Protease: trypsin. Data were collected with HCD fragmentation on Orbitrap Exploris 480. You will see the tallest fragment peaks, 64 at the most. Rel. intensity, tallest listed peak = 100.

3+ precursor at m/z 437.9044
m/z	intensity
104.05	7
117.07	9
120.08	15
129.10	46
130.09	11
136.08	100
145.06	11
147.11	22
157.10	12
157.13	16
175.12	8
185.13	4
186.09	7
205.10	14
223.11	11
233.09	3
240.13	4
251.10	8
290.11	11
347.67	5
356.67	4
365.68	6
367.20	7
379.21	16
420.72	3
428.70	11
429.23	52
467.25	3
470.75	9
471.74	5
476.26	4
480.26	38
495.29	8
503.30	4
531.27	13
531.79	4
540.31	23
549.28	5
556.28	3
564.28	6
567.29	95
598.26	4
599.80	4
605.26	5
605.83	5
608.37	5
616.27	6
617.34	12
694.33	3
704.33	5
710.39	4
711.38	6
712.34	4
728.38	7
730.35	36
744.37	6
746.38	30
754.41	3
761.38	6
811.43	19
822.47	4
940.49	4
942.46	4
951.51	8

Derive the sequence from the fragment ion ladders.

Converting the precursor at m/z 437.9044 (3+) to neutral mass gives 1310.691 Da.

y ions, from the C-terminus, starting at water plus a proton (19.018):
y1 147.11: +128.09 = K
y3 367.20: +220.09 = a mass that would fit G + Y
y4 495.29: +128.09 = K
y5 608.37: +113.08 = L/I
y7 822.47: +214.10 = a mass that would fit D + V
y8 951.51: +129.04 = E
Intact peptide (MH+) less the final y ion: 360.19 = an open gap

b ladder as read from the N-terminus, with a proton (1.007) as the base:
b2 233.09: +232.08 = a mass that would fit M + T
b(n) 605.26: +372.17 = possibly W + W
b(n) 704.33: +99.07 = V

Joining the ladders at b 233.09 and y 951.51: 128.11 = K
Joining the ladders at b 605.26 and y 822.47: 115.02 = D

Combined: (232.08 Da)KEDVLK(220.09 Da)K. These steps give only the mass of each gap. L is written for L/I.

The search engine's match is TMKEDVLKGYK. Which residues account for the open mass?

TM accounts for the 232.08 gap (calc. 232.088).
GY accounts for the 220.09 gap (calc. 220.085).
The whole peptide comes to 1310.690 Da, against 1310.691 measured.

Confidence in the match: 0.99
What each peak is: 104.05 (imm M); 129.10 (y1-H2O); 130.09 (y1-NH3); 136.08 (imm Y); 147.11 (y1); 205.10 (a2); 233.09 (b2); 367.20 (y3); 467.25 (y8-H2O^2); 476.26 (y8^2); 495.29 (y4); 531.79 (y9-NH3^2); 540.31 (y9^2); 605.26 (b5); 605.83 (y10^2); 608.37 (y5); 704.33 (b6); 822.47 (y7); 951.51 (y8)
Looks chimeric with: GSYSTGFR, charge 2, m/z 437.71; its peaks: 145.06 (b2); 175.12 (y1); 379.21 (y3); 480.26 (y4); 567.29 (y5); 730.35 (y6)